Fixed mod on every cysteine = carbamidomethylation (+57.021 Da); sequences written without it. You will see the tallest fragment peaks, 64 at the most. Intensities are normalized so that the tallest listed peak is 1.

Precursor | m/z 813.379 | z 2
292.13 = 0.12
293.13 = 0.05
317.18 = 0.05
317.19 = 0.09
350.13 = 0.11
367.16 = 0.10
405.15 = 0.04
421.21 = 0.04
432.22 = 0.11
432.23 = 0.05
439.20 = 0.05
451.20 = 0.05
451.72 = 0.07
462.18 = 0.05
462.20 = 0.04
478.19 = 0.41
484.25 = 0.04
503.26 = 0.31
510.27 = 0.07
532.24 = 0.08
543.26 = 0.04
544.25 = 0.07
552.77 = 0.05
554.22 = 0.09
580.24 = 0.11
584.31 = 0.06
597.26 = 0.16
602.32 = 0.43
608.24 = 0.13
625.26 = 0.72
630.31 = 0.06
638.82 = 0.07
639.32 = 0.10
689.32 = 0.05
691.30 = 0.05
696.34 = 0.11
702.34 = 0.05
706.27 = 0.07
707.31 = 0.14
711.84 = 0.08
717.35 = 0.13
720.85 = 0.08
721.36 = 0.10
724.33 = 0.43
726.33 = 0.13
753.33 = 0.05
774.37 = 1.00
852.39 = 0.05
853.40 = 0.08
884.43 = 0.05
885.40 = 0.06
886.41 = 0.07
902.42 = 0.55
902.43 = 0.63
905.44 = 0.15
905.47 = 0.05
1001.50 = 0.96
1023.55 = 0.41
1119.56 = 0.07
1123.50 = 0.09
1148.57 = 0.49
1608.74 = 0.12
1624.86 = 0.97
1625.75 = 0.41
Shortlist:
1) ADYQFVQGDVADAAR [0.99]
Calculated mass: 1624.7481 Da
Bond coverage: 10 of 14
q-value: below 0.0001
Source protein: dTDP-glucose 4,6-dehydratase (rfbB, A0A0H3CDX1)
Location: 55-69
Species: Caulobacter vibrioides
Observed mass: 1624.743 Da
Order not shown by the fragments: A1-Y3, A13-R15
Annotation: y8 at 774.37, y10 at 1001.50, b5 at 625.26, y9 at 902.43, y11 at 1148.57, b6 at 724.33, y6 at 602.32, prec at 1625.75, b4 at 478.19, y5 at 503.26, a5 at 597.26, b6-NH3 at 707.31, y7 at 717.35, b5-NH3 at 608.24, int. YQ at 292.13, b3 at 350.13, y4 at 432.22, y3 at 317.19, int. DYQF at 554.22, b10 at 1123.50, y13-NH3++ at 711.84, y9++ at 451.72, y12++ at 638.82, y6-H2O at 584.31, y12-NH3++ at 630.31, y9-NH3 at 885.40, b7 at 852.39, int. YQF at 439.20, y9-H2O at 884.43

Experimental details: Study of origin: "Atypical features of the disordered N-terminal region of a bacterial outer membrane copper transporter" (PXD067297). Derived from Caulobacter vibrioides NA1000. Sample conditions: strain: NA1000; medium: PYE. Proteolysis: trypsin. MS/MS acquired on timsTOF Pro.